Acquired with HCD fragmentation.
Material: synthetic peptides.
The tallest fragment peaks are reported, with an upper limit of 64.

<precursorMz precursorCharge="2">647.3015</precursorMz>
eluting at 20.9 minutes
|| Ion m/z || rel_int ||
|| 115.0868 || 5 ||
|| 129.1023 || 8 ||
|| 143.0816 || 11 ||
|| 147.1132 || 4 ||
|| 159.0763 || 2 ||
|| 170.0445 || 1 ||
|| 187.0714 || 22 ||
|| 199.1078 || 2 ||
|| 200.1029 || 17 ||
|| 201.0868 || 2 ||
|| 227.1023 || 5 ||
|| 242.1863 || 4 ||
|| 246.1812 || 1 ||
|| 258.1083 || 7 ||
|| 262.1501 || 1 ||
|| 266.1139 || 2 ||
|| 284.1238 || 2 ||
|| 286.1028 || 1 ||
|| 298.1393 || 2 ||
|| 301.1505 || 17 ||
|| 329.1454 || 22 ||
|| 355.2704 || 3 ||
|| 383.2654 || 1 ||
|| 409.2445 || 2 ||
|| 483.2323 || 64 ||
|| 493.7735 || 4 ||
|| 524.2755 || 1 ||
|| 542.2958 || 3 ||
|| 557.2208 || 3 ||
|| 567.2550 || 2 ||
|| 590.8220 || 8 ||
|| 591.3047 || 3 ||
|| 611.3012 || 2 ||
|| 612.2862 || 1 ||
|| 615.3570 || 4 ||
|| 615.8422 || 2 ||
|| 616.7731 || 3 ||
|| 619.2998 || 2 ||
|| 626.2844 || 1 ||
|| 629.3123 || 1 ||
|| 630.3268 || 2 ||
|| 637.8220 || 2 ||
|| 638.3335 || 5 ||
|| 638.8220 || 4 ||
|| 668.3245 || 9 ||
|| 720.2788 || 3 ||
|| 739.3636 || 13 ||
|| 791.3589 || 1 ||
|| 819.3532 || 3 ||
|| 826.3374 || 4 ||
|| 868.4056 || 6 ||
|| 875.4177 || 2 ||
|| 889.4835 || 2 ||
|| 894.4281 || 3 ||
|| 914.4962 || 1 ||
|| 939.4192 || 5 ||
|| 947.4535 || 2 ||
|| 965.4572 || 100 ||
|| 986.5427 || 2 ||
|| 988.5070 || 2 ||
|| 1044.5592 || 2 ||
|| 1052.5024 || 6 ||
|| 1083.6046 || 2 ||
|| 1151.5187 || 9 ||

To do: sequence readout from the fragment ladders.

The precursor m/z of 647.3015 at charge 2+ translates to a neutral mass of 1292.588 Da.

The y series is read from the C-terminus and starts from water plus a proton (19.018):
y1 147.1132: +128.0954 = K
y2 246.1812: +99.0680 = V
y3 409.2445: +163.0633 = Y
y4 524.2755: +115.0310 = D
y5 611.3012: +87.0257 = S
y6 668.3245: +57.0233 = G
y7 739.3636: +71.0391 = A
y8 868.4056: +129.0420 = E
y9 965.4572: +97.0516 = P
y ion 1151.5187: +186.0615 = tentatively W, or A + D, or E + G, order unknown
How far from the last y ion to MH+? 142.08 = maybe A + A

b series from the N-terminal end, starting value H+ (1.007):
b2 143.0816: +142.0743 = maybe A + A
b3 200.1029: +57.0213 = G
b4 329.1454: +129.0425 = E
b ion 626.2844: +297.1390 = an open gap

Combined: {142.0743}GEPEAGSDYVK. These steps give only the mass of each gap.

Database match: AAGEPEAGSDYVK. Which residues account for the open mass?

142.0743 Da is AA, whose residues add up to 142.074.
The peptide's calculated mass is 1292.588 Da.

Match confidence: 99%
Explained peaks:
| m/z | ion |
|---|---|
| 965.4572 | y9 |
| 483.2323 | y9 2+ |
| 187.0714 | int(GE) |
| 329.1454 | b4 |
| 301.1505 | a4 |
| 200.1029 | b3 |
| 739.3636 | y7 |
| 143.0816 | b2 |
| 1151.5187 | y11 |
| 668.3245 | y6 |
| 129.1023 | y1-H2O |
| 258.1083 | int(AGE) |
| 868.4056 | y8 |
| 115.0868 | a2 |
| 227.1023 | int(EP) |
| 147.1132 | y1 |
| 557.2208 | int(PEAGSD) |
| 409.2445 | y3 |
| 947.4535 | y9-H2O |
| 159.0763 | int(GE-CO) |
| 298.1393 | int(PEA) |
| 266.1139 | int(GEP-H2O) |
| 201.0868 | int(EA) |
| 199.1078 | int(EP-CO) |
| 567.2550 | y11-H2O 2+ |
| 611.3012 | y5 |
| 284.1238 | int(GEP) |
| 246.1812 | y2 |
| 626.2844 | b7 |
| 524.2755 | y4 |